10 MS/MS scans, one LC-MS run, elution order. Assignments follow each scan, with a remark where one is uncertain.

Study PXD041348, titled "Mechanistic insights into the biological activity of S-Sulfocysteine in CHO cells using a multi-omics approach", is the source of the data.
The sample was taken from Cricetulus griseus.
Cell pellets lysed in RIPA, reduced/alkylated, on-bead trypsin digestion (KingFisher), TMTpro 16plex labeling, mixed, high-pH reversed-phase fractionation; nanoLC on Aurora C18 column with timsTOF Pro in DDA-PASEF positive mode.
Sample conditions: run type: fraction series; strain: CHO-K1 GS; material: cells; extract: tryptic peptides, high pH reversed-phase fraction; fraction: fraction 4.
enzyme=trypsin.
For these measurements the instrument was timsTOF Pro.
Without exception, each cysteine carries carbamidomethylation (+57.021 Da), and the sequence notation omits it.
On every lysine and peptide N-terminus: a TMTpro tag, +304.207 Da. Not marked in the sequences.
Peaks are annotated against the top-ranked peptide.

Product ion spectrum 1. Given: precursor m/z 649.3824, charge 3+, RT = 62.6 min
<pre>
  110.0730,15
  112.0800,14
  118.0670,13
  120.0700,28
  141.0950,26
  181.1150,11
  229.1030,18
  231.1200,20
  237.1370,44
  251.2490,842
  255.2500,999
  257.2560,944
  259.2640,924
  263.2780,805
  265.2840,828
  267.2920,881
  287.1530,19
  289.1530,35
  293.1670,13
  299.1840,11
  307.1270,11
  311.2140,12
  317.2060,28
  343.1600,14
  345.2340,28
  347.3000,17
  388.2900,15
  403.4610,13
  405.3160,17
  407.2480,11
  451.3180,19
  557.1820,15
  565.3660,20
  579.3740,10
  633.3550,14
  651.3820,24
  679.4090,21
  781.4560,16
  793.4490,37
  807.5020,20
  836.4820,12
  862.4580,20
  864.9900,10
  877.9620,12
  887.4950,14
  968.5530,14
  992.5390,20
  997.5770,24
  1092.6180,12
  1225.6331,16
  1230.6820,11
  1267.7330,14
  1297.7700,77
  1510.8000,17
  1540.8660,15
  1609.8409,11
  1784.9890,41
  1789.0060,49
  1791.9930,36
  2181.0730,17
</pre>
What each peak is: y1 +K = 451.32 | y2 +N = 565.37 | y3 +N = 679.41 | y4 +N = 793.45 | y7 +KWE = 1540.87 | b5 = 1267.73
Best candidate: TKWENNNK (prob. 0.80)

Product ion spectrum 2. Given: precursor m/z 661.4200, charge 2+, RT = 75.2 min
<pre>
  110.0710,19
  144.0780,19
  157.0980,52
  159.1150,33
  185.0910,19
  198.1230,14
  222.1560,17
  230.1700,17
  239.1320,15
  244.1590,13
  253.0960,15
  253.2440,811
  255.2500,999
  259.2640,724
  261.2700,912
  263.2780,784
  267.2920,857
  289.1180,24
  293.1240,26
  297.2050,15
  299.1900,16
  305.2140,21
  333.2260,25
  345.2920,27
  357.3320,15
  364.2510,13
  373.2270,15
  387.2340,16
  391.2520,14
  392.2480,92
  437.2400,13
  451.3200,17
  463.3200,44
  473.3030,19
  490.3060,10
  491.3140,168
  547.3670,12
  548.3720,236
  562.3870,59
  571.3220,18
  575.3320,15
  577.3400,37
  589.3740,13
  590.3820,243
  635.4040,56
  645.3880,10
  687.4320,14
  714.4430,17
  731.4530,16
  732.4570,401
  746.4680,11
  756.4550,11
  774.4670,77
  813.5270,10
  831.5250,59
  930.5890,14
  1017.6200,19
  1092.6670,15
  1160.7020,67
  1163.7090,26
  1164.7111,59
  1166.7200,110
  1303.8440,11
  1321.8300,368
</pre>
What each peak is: no assignments
Best candidate: no peptide assigned

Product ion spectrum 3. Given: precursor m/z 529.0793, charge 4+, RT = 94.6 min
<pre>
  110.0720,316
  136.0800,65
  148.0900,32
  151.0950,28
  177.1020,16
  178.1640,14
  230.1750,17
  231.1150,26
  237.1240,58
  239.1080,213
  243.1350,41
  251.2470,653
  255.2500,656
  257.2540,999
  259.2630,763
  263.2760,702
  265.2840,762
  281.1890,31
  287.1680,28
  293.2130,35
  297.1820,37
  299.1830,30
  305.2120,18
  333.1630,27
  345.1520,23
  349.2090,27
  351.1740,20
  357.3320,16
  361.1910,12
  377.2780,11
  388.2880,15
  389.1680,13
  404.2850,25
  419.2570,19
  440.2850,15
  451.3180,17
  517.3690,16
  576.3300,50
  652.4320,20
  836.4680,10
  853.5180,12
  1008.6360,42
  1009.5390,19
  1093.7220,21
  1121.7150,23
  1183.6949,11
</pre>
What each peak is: y1 +K = 451.32 | b1 +V = 404.29 | b3 +GD = 576.33 | b4 +K = 1008.64 | b5 +I = 1121.72 | y5-H2O²⁺ = 419.26 | a5 = 1093.72 | imm(H) = 110.07 | tag ion = 305.21
Best candidate: VGDKIHGFTVK (prob. 0.65)

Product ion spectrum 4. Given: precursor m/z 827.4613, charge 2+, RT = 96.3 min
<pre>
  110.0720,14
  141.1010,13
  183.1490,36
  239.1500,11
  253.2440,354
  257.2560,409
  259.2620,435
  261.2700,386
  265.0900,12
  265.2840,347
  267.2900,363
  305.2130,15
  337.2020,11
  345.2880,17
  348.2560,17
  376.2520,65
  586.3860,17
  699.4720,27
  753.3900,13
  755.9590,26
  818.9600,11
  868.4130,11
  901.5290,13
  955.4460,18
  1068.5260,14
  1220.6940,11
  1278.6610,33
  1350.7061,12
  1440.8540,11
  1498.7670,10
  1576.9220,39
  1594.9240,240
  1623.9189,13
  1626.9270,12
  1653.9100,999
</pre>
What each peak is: no assignments
Best candidate: unidentified

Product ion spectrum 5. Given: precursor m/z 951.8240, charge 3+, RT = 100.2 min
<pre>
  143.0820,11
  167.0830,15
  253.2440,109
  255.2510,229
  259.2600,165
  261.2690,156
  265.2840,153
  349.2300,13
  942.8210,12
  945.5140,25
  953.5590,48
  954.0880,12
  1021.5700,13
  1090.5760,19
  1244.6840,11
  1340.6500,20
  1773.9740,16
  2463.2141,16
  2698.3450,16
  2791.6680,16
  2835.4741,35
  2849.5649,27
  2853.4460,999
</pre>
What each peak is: b9-H2O = 1090.58 | prec = 2853.45
Best candidate: SPSASSLSSMSSMASSVSSKPSR (prob. 0.60)

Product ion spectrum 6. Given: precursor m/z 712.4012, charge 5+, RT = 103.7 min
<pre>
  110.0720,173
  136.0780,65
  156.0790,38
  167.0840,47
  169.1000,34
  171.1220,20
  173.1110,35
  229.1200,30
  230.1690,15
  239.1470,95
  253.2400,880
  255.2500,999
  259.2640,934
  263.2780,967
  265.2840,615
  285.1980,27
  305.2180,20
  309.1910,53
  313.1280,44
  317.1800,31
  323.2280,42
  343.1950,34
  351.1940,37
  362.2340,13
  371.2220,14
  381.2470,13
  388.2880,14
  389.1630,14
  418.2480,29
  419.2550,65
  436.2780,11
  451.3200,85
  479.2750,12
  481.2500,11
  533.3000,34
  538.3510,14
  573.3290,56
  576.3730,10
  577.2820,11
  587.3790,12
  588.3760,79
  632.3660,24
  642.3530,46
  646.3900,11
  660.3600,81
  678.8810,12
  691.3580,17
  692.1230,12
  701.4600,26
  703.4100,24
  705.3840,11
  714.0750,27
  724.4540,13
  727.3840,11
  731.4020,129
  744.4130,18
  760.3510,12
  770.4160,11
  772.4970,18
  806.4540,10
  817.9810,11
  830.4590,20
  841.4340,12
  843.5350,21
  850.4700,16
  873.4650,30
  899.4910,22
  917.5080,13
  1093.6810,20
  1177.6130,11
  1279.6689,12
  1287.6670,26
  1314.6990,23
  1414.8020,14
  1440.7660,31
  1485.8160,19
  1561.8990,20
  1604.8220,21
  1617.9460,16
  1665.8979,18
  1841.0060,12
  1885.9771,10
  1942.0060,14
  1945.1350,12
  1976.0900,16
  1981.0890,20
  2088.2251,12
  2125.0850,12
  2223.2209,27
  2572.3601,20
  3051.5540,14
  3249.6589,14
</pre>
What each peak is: no assignments
Best candidate: not identified

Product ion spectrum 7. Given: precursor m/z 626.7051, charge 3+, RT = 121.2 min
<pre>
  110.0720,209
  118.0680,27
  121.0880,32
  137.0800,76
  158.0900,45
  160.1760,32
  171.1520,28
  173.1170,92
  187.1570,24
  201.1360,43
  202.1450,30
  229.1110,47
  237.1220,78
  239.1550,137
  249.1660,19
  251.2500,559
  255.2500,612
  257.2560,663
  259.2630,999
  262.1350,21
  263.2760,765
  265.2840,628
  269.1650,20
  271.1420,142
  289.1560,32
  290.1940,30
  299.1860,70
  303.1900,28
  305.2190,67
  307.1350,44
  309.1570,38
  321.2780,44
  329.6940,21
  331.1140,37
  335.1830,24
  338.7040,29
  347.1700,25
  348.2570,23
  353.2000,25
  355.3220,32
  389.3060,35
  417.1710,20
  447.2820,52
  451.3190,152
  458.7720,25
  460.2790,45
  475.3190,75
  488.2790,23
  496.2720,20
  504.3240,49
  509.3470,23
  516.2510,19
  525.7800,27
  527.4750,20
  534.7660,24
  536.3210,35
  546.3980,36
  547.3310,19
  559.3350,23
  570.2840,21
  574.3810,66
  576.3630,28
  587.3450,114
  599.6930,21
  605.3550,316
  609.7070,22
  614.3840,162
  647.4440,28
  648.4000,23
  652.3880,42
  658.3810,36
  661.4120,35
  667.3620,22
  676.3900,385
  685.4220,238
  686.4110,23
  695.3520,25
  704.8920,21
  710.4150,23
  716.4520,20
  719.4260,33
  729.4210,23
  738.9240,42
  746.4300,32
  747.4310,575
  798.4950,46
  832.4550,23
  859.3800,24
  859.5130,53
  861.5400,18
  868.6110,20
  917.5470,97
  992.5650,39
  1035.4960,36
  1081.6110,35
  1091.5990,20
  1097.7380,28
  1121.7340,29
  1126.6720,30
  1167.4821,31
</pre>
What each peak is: no assignments
Best candidate: none found

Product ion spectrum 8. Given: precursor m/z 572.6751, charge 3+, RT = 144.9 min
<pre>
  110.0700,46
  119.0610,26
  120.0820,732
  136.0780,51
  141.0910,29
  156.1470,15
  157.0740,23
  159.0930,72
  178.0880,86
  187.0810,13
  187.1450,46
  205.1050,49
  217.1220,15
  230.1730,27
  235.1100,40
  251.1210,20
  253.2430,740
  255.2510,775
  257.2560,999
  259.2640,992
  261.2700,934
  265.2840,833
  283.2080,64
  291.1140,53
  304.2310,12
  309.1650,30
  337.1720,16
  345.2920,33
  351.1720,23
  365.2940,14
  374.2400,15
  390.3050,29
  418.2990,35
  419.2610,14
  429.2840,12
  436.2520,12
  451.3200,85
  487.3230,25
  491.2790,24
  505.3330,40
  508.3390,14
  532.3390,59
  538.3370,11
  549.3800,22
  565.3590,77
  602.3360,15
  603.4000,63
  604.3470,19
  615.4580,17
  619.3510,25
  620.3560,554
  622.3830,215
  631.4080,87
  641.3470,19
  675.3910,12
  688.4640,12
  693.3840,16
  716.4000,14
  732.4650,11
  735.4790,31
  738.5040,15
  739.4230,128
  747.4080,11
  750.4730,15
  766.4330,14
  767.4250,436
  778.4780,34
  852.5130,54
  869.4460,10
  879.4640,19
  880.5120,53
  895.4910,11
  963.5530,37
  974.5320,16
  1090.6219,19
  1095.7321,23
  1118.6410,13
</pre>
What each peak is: y1 +K = 451.32 | y2 +G = 508.34 | y3 +G = 565.36 | y4 +G = 622.38 | y5 +L = 735.48 | b1 +L = 418.30 | b2 +S = 505.33 | b3 +D = 620.36 | b4 +F = 767.43 | b5 +L = 880.51 | y10-NH3²⁺ = 641.35 | b2-H2O = 487.32 | b6-H2O = 963.55 | a1 = 390.31 | a5 = 852.51 | imm(F) = 120.08
Best candidate: LSDFLTLGGGK (prob. 0.99)
Mods: only the fixed ones

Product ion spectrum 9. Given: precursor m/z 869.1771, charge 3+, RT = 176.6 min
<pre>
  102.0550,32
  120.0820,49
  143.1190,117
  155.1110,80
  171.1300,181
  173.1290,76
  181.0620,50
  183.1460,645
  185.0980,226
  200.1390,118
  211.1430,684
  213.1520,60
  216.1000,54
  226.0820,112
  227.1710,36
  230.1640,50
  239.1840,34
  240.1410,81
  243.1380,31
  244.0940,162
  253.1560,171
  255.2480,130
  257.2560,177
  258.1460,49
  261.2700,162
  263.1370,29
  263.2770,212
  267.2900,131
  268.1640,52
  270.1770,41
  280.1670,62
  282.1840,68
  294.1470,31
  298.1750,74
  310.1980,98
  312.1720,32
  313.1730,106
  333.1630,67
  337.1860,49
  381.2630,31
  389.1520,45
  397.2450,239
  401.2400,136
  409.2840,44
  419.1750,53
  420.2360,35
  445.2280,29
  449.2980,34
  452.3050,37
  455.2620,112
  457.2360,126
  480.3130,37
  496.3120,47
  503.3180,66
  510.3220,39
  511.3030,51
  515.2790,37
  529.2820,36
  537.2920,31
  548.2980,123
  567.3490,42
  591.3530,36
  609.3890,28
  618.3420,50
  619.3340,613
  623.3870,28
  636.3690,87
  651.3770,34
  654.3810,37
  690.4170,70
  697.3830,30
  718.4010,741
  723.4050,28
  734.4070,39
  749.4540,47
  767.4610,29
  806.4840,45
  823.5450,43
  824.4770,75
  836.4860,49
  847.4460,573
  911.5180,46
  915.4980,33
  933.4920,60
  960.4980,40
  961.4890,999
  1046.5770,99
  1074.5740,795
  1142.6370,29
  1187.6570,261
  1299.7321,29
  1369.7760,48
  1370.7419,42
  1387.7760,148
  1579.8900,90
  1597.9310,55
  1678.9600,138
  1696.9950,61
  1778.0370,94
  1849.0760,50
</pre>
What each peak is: no assignments
Best candidate: none found

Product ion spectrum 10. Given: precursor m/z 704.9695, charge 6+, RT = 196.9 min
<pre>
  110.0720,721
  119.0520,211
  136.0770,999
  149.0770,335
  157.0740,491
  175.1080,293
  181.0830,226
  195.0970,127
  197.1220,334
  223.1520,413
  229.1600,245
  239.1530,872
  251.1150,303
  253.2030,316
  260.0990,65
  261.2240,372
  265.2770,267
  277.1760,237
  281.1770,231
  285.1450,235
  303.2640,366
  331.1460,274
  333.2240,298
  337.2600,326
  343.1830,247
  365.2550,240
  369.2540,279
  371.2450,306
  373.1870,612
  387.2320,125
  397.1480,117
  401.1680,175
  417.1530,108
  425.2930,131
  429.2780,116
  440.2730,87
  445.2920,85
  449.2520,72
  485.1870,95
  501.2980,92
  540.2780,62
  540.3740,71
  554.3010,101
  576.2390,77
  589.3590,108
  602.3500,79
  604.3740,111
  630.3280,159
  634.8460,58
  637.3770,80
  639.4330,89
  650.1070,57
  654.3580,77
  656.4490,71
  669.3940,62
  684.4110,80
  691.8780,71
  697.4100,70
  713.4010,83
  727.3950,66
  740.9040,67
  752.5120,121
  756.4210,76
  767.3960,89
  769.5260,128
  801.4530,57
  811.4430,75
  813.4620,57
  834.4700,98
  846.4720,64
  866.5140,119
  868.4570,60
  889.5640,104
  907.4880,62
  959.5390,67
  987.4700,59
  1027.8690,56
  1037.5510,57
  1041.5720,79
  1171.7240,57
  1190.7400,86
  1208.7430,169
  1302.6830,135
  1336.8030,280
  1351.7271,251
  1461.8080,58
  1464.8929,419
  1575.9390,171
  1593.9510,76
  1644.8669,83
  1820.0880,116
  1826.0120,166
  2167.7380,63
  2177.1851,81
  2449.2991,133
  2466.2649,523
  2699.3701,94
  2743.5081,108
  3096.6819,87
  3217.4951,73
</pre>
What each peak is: no assignments
Best candidate: none found